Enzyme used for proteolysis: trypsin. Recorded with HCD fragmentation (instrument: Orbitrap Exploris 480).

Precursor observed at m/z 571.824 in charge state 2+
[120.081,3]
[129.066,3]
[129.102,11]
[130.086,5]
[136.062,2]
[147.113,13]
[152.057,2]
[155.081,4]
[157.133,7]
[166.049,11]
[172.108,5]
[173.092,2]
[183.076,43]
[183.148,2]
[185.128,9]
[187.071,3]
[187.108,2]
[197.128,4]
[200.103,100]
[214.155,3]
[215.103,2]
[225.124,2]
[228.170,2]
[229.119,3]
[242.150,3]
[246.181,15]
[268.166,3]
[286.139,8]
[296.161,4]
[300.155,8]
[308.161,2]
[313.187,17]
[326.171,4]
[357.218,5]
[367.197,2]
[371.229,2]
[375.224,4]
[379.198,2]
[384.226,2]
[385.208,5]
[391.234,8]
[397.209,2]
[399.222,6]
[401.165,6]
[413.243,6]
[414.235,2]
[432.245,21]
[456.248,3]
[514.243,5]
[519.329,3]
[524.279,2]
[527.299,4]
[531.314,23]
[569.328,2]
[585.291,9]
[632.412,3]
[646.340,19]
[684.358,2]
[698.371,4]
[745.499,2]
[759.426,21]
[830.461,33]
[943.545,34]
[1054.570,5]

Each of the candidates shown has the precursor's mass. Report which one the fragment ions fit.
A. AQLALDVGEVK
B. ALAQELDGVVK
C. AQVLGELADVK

A
Ion matches (b and y): 12 for A, 5 for B and 5 for C.

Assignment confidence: near certain, 99%
Labelled peaks:
- 147.113: y1
- 246.181: y2
- 375.224: y3
- 432.245: y4
- 531.314: y5
- 646.340: y6
- 759.426: y7
- 830.461: y8
- 943.545: y9
- 200.103: b2
- 313.187: b3
- 384.226: b4
- 129.102: y1-H2O
- 130.086: y1-NH3
- 228.170: y2-H2O
- 414.235: y4-H2O
- 1054.570: y10-NH3
- 527.299: y10-H2O²⁺
- 183.076: b2-NH3
- 296.161: b3-NH3
- 367.197: b4-NH3
- 172.108: a2
- 157.133: int. LA-CO
- 185.128: int. LA
- 187.071: int. GE
- 187.108: int. DV-CO
- 214.155: int. QL-CO
- 215.103: int. DV
- 229.119: int. LD
- 242.150: int. QL
- 286.139: int. VGE
- 300.155: int. ALD
- 385.208: int. LDVG
- 399.222: int. ALDV
- 401.165: int. DVGE